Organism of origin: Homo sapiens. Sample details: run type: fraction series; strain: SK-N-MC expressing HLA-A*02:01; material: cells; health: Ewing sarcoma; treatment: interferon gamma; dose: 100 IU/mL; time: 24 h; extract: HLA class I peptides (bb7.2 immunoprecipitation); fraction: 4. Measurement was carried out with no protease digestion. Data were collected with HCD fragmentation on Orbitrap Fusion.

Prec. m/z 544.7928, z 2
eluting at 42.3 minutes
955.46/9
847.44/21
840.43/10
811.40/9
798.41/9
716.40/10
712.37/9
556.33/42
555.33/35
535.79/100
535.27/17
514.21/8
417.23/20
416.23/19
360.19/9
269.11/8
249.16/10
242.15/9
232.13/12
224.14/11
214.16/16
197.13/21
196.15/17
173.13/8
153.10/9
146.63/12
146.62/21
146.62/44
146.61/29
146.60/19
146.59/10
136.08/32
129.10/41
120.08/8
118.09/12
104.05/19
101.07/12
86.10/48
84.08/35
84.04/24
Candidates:
1. QLMEKVQNV (near certain, 99%)
Mods: none
Molecular formula: C46H81N13O15S
Calculated monoisotopic mass: 1087.5696 Da
Error: +1.3 ppm
Backbone bonds with an ion: 5 of 8
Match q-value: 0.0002
Source protein: Noelin-2 (OLFM2, O95897)
Location: 67-75
Species: Homo sapiens
Precursor neutral mass: 1087.571 Da
Marked peaks:
  84.04 E-H2O immonium
  84.08 K-NH3 immonium
  86.10 L/I immonium
  101.07 a1
  104.05 M immonium
  118.09 y1
  214.16 a2
  224.14 b2-H2O
  232.13 y2
  242.15 b2
  360.19 y3
  535.79 parent-H2O^2
  712.37 b6-NH3
  716.40 y6
  840.43 b7-NH3
  847.44 y7